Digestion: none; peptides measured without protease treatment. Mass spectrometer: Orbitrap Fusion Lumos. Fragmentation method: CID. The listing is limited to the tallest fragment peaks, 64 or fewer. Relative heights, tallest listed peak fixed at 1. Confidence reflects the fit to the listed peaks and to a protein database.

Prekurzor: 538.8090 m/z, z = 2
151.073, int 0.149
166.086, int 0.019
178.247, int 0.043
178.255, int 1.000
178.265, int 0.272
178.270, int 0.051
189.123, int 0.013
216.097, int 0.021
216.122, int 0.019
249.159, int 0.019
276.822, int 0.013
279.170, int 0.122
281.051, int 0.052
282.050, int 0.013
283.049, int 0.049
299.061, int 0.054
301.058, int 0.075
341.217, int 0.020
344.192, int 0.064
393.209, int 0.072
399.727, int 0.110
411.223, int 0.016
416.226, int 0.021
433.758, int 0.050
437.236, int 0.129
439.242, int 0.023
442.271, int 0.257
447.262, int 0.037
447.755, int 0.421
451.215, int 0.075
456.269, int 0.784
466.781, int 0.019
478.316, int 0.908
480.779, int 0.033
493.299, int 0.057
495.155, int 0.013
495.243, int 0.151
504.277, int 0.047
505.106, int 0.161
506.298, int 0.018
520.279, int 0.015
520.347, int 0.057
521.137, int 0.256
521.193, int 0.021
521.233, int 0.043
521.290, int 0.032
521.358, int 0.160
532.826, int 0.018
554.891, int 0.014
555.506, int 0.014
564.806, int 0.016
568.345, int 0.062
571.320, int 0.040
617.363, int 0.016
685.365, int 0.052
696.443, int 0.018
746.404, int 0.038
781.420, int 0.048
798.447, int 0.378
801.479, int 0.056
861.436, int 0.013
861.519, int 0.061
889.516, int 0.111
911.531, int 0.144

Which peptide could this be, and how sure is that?
SQKNINLIF (confident)

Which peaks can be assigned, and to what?
456.269 (b8^2), 447.755 (b8-NH3^2), 798.447 (b7), 911.531 (b8), 279.170 (y2), 399.727 (b7^2), 344.192 (b3), 861.519 (y7), 685.365 (b6), 781.420 (b7-NH3), 571.320 (b5), 447.262 (b8-H2O^2), 216.097 (b2), 341.217 (int. INL), 166.086 (y1), 506.298 (y4)